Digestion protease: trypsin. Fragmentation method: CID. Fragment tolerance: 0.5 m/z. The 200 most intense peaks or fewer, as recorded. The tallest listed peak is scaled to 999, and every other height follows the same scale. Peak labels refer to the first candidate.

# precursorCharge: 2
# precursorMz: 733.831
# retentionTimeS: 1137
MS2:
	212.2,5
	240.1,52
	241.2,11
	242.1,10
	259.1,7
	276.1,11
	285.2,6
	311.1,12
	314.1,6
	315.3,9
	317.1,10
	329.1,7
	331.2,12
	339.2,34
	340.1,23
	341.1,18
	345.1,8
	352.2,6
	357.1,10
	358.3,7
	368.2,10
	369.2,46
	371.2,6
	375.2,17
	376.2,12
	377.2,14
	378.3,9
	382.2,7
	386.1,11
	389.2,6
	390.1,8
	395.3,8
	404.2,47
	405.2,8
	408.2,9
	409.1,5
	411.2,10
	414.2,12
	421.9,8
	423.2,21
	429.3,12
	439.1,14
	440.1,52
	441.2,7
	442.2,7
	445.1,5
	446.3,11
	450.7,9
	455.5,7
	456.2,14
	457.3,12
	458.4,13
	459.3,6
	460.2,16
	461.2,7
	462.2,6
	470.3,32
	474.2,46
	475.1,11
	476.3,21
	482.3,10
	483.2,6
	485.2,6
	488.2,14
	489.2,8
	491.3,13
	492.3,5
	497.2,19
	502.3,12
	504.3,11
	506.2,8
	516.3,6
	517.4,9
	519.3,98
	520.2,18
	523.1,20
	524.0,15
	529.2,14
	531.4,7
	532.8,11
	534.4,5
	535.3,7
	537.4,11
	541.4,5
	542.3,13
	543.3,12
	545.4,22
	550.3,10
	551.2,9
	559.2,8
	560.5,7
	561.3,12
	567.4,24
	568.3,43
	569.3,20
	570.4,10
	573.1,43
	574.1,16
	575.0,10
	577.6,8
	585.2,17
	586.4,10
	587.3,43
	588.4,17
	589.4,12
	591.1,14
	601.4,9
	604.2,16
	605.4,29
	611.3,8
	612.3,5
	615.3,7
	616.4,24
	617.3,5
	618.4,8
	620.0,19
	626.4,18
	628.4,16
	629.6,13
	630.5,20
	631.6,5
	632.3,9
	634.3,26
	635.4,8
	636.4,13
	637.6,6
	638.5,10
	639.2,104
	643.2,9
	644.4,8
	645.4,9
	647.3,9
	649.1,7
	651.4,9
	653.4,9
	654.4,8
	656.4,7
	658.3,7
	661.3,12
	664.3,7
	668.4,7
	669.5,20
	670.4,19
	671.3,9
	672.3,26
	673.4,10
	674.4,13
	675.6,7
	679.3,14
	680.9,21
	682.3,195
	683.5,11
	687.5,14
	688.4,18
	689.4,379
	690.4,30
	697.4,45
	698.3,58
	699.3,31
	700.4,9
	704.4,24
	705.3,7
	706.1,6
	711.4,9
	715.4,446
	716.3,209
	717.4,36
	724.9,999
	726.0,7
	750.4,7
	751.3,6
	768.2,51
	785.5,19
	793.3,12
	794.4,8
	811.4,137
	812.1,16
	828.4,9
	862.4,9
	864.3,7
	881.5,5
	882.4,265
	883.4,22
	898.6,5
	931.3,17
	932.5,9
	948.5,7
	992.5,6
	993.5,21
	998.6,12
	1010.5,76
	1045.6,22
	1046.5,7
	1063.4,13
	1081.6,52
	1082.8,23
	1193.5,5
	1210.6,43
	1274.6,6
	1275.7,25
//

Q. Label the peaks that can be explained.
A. 404.2 [y3+] | 519.3 [y4+] | 682.3 [y5+] | 811.4 [y6+] | 882.4 [y7+] | 1010.5 [y8+] | 1081.6 [y9+] | 1210.6 [y10+] | 993.5 [y8-NH3+] | 240.1 [b2-NH3+] | 369.2 [b3-NH3+] | 440.1 [b4-NH3+] | 567.4 [b5-H2O+] | 568.3 [b5-NH3+] | 639.2 [b6-NH3+] | 1045.6 [b9-H2O+] | 724.9 [precursor-H2O++] | 405.2 [y3+ 13C] | 441.2 [b4-NH3+ 13C] | 520.2 [y4+ 13C] | 569.3 [b5-NH3+ 13C] | 683.5 [y5+ 13C] | 883.4 [y7+ 13C]

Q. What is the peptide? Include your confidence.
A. {"QQEAQAEYDQTR": "99%"}

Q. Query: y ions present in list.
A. y3, y4, y5, y6, y7, y8, y9 and y10.

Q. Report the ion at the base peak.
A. Ion: precursor-H2O++. m/z: 724.9. Corresponds to the whole peptide after loss of water.

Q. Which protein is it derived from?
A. Peptide chain release factor 1 (prfA, P45872), residues 281 to 292.